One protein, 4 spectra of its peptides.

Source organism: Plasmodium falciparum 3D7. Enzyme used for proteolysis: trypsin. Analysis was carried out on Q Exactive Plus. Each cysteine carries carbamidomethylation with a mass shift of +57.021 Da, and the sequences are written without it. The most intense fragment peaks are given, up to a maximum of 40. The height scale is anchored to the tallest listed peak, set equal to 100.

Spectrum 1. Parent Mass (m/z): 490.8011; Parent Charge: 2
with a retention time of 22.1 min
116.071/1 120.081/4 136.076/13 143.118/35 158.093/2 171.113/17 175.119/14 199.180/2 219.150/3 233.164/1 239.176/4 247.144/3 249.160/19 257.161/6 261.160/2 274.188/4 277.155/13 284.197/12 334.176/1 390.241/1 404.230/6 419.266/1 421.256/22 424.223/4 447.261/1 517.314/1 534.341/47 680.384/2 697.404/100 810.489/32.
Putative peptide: GLIYIFVR (99%)
Interpreted peaks:
116.071/1[none] 120.081/4[immonium F] 136.076/13[immonium Y] 143.118/35[a2] 158.093/2[y1-NH3] 171.113/17[b2] 175.119/14[y1] 199.180/2[none] 219.150/3[int FV-CO] 233.164/1[int IF-CO] 239.176/4[none] 247.144/3[int FV] 249.160/19[int IY-CO] 257.161/6[y2-NH3] 261.160/2[int IF] 274.188/4[y2] 277.155/13[int IY] 284.197/12[b3] 334.176/1[none] 390.241/1[int LIY] 404.230/6[y3-NH3] 419.266/1[a4] 421.256/22[y3] 424.223/4[int YIF] 447.261/1[b4] 517.314/1[y4-NH3] 534.341/47[y4] 680.384/2[y5-NH3] 697.404/100[y5] 810.489/32[y6].

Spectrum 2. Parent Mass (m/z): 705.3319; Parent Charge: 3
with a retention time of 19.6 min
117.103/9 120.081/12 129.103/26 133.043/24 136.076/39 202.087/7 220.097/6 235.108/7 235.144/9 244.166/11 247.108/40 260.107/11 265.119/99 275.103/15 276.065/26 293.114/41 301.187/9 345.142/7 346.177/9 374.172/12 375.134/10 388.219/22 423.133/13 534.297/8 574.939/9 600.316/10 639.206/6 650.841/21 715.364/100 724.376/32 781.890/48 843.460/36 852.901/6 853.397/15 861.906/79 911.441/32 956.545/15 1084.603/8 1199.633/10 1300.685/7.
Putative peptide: EYVCDFTDQLKPTESGPK (99%)
Interpreted peaks:
117.103/9[none] 120.081/12[immonium F] 129.103/26[y1-H2O] 133.043/24[immonium C(cam)] 136.076/39[immonium Y] 202.087/7[none] 220.097/6[none] 235.108/7[none] 235.144/9[none] 244.166/11[y2] 247.108/40[none] 260.107/11[int VC] 265.119/99[a2] 275.103/15[b2-H2O] 276.065/26[int CD] 293.114/41[b2] 301.187/9[y3] 345.142/7[int TDQ] 346.177/9[none] 374.172/12[b3-H2O] 375.134/10[int VCD] 388.219/22[y4] 423.133/13[int CDF] 534.297/8[y10-NH3++] 574.939/9[y15+++] 600.316/10[y11++] 639.206/6[none] 650.841/21[y12++] 715.364/100[y7] 724.376/32[y13++] 781.890/48[y14++] 843.460/36[y8] 852.901/6[y15-H2O++] 853.397/15[y15-NH3++] 861.906/79[y15++] 911.441/32[y16++] 956.545/15[y9] 1084.603/8[y10] 1199.633/10[y11] 1300.685/7[y12].

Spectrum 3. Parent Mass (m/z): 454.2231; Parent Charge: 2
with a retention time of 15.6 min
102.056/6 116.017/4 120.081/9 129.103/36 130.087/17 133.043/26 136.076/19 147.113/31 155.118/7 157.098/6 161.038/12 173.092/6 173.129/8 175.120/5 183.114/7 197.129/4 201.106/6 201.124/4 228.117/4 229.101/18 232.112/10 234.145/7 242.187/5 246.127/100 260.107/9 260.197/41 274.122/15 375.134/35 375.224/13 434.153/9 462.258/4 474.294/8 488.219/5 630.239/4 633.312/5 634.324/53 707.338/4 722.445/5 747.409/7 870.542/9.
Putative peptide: CICVDLK (99%)
Interpreted peaks:
102.056/6[none] 116.017/4[none] 120.081/9[none] 129.103/36[y1-H2O] 130.087/17[y1-NH3] 133.043/26[a1] 136.076/19[none] 147.113/31[y1] 155.118/7[none] 157.098/6[none] 161.038/12[none] 173.092/6[none] 173.129/8[none] 175.120/5[none] 183.114/7[none] 197.129/4[none] 201.106/6[none] 201.124/4[none] 228.117/4[none] 229.101/18[none] 232.112/10[int CV-CO] 234.145/7[none] 242.187/5[y2-H2O] 246.127/100[a2] 260.107/9[int CV] 260.197/41[y2] 274.122/15[b2] 375.134/35[int CVD] 375.224/13[y3] 434.153/9[b3] 462.258/4[none] 474.294/8[y4] 488.219/5[int ICVD] 630.239/4[b5-H2O] 633.312/5[none] 634.324/53[y5] 707.338/4[none] 722.445/5[none] 747.409/7[y6] 870.542/9[none].

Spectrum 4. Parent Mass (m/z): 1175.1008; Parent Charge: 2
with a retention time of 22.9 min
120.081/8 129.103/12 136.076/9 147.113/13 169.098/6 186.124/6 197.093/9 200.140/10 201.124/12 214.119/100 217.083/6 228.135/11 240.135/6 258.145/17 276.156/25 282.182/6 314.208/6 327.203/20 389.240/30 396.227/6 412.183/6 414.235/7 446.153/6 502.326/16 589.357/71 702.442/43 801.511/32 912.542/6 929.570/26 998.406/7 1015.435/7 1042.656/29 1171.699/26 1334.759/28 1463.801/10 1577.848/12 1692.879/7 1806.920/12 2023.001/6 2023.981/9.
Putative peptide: VNISENDNEYELQVISLIEK (99%)
Interpreted peaks:
120.081/8[none] 129.103/12[y1-H2O] 136.076/9[immonium Y] 147.113/13[y1] 169.098/6[none] 186.124/6[a2] 197.093/9[b2-NH3] 200.140/10[int NI-CO] 201.124/12[int IS] 214.119/100[b2] 217.083/6[int SE] 228.135/11[int NI] 240.135/6[none] 258.145/17[y2-H2O] 276.156/25[y2] 282.182/6[none] 314.208/6[int ISL] 327.203/20[b3] 389.240/30[y3] 396.227/6[b4-H2O] 412.183/6[none] 414.235/7[b4] 446.153/6[int SEND] 502.326/16[y4] 589.357/71[y5] 702.442/43[y6] 801.511/32[y7] 912.542/6[y8-NH3] 929.570/26[y8] 998.406/7[b9-NH3] 1015.435/7[b9] 1042.656/29[y9] 1171.699/26[y10] 1334.759/28[y11] 1463.801/10[y12] 1577.848/12[y13] 1692.879/7[y14] 1806.920/12[y15] 2023.001/6[y17] 2023.981/9[none].

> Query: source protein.
Gametocyte surface protein P230 (PFS230, P68874).